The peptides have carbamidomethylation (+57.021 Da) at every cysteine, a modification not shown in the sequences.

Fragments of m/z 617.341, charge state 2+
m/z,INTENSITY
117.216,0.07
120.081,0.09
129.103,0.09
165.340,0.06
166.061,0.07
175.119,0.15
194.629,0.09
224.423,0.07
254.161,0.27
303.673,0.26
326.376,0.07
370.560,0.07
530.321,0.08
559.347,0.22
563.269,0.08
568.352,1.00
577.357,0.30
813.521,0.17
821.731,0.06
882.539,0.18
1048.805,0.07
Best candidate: no confident match
Measured neutral mass: 1232.667 Da

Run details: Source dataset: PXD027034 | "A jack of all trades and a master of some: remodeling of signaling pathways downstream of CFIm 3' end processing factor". Species: Homo sapiens. Experimental condition: material: cultured cells (cell line). MS/MS acquired on Q Exactive HF.